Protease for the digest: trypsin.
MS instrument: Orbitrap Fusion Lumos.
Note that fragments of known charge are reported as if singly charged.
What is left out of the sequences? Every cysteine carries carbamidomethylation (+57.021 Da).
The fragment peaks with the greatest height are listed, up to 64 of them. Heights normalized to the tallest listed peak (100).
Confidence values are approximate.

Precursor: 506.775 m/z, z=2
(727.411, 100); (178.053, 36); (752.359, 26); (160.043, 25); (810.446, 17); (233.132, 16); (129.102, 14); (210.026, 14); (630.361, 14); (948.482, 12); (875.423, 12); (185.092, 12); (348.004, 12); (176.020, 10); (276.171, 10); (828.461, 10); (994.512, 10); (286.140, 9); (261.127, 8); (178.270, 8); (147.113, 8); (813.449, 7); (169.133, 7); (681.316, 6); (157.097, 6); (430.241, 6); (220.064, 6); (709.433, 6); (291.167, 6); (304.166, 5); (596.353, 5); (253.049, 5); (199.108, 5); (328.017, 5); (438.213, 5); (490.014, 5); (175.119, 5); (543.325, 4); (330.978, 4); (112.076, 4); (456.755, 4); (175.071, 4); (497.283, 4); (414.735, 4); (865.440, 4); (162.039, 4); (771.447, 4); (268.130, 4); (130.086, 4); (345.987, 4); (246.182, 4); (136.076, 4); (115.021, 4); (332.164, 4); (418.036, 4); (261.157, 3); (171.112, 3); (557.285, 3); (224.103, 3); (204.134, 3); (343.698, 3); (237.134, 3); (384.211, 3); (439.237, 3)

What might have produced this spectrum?
SPTPSLSPAR
Confidence: 0.99

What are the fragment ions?
175.12  y1
430.24  y4
543.33  y5
630.36  y6
727.41  y7
828.46  y8
414.74  y8++
185.09  b2
286.14  b3
810.45  y8-H2O
268.13  b3-H2O
157.10  a2

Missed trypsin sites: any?
No.

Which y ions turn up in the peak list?
y1, y4, y5, y6, y7 and y8.

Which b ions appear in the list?
b2 and b3.